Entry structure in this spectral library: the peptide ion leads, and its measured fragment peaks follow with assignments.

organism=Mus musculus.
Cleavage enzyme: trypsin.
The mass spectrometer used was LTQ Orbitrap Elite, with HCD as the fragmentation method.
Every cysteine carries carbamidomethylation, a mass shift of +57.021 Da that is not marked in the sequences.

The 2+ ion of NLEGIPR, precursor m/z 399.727
571.319 <100> <y5>
200.139 <87> <a2>
442.277 <56> <y4>
86.096 <29> <imm L/I>
272.172 <25> <y2>
228.134 <20> <b2>
553.308 <17> <y5-H2O>
129.055 <16>
694.387 <15>
111.044 <14>
183.113 <14>
255.145 <13> <y2-NH3>
563.299 <13>
88.039 <11>
382.701 <11>
199.181 <11>
201.123 <10>
347.698 <8>
181.553 <8>
147.113 <7>
175.119 <7> <y1>
143.118 <7>
129.102 <7>
255.195 <7>
357.177 <7> <b3>
136.076 <7>
310.115 <6>
155.118 <6>
703.396 <6>
554.301 <6>
318.162 <6>
211.108 <6> <b2-NH3>
227.176 <5>
110.071 <5>
102.055 <5> <imm E>
215.139 <5>
101.060 <5>
197.128 <5>
590.314 <4>
684.398 <4> <y6>
Confidence: 0.95

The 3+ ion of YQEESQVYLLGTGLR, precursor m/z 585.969
503.297 <100> <y5>
181.555 <64>
616.383 <57> <y6>
391.258 <57>
686.348 <37>
864.379 <32> <b7>
729.469 <26> <y7>
892.531 <24> <y8>
1027.446 <23> <b8>
764.891 <22>
201.123 <18>
186.124 <18>
764.396 <16>
299.689 <13> <y6-H2O^2>
943.551 <12>
229.120 <11>
446.275 <11> <y4>
292.131 <10> <b2>
199.180 <10>
559.049 <10>
255.123 <10>
439.228 <10>
514.229 <9>
705.331 <9>
865.399 <9>
687.369 <9>
147.113 <9>
173.128 <9>
568.306 <9>
458.720 <8>
568.749 <8>
545.075 <8>
550.215 <8> <b4>
297.131 <8>
162.786 <8>
249.160 <8>
175.120 <7> <y1>
219.149 <7>
347.060 <7>
144.699 <6>
Confidence: 0.99

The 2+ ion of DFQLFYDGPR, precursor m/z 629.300
754.352 <100> <y6>
181.547 <69>
607.287 <64> <y5>
867.436 <61> <y7>
329.193 <51> <y3>
235.108 <49> <a2>
391.160 <47> <b3>
263.102 <40> <b2>
489.247 <32> <y8-H2O^2>
385.147 <24>
995.492 <21> <y8>
444.221 <20> <y4>
504.247 <18> <b4>
173.128 <18>
120.081 <16> <imm F>
337.281 <13>
234.124 <13>
1056.663 <12>
258.895 <12>
268.384 <12>
357.150 <12>
438.281 <11>
129.102 <11>
415.573 <11>
143.118 <9>
146.582 <9>
131.458 <9>
147.111 <9>
119.650 <8>
118.292 <8>
Confidence: 0.99

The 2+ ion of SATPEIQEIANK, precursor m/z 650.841
521.282 <100> <y9^2>
1041.557 <35> <y9>
562.800 <32> <y10-H2O^2>
571.806 <29> <y10^2>
429.089 <26>
641.834 <21> <precursor-H2O^2>
260.124 <19> <b3>
181.548 <19>
359.028 <17>
159.076 <12> <b2>
966.489 <11>
355.071 <9>
1060.574 <9>
434.219 <8>
875.499 <8>
815.465 <7> <y7>
702.375 <7> <y6>
675.382 <6>
227.102 <6> <int PE>
214.117 <6>
483.755 <6>
895.450 <6>
215.103 <6>
944.505 <6> <y8>
784.394 <5>
332.190 <5> <y3>
242.147 <5>
239.095 <5>
902.317 <5>
129.102 <5> <y1-H2O>
631.959 <5>
641.942 <5>
310.139 <5>
261.155 <5> <y2>
288.470 <5>
436.605 <5>
286.137 <5>
474.266 <4>
355.674 <4>
341.016 <4>
Confidence: 0.99